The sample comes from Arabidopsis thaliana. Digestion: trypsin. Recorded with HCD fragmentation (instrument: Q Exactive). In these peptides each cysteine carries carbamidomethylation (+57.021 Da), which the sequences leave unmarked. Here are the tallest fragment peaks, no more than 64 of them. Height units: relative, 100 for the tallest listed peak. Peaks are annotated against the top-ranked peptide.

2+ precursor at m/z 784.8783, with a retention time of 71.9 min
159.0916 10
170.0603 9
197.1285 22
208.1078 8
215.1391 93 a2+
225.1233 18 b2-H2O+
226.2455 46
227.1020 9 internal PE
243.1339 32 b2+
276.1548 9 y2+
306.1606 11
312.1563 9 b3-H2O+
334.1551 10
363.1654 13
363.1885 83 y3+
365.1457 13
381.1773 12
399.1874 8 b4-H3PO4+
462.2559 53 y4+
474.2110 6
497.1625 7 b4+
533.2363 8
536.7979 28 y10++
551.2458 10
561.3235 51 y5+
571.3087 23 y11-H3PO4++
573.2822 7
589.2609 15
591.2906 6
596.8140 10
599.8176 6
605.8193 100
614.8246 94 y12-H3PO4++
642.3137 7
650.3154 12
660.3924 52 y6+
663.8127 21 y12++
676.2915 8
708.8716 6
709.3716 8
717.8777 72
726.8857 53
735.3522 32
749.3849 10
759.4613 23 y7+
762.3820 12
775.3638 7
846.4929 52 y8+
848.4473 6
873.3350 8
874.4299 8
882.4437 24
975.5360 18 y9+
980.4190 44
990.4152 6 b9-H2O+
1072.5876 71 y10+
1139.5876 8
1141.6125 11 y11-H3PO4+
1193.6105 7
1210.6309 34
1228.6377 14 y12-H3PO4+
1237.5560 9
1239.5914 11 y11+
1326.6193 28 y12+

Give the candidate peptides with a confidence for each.
EISS[Phospho]PESVVVVSEK
Estimated confidence: 0.99
Other possibilities: none